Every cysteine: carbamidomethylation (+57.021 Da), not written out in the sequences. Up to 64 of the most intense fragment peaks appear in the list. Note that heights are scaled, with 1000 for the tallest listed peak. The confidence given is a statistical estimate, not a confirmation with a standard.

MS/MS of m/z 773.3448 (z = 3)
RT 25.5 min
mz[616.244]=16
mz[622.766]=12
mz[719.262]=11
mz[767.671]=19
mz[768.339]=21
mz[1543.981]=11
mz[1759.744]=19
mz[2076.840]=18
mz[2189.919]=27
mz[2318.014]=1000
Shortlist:
1. KLGEMWNNTAADDKQPY(ph)EK	0.90
PTMs: phosphorylation on Y17; Molecular formula: C97H149N26O36PS; Precursor error: +1.7 ppm; Explained intensity: 96%; Bonds covered: 5 of 18; Protein's organism: Homo sapiens; Observed mass: 2317.013 Da
Annotated peaks: y4 = 616.244, y10(2+) = 622.766, parent-NH3(3+) = 767.671, y14 = 1759.744, y17 = 2076.840, y18 = 2189.919, parent = 2318.014

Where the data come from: Source species: Homo sapiens. Conditions of this sample: strain: HEK293T; material: cell lysate; extract: TiO2 phosphopeptide enrichment. The protein sample was treated with trypsin for digestion.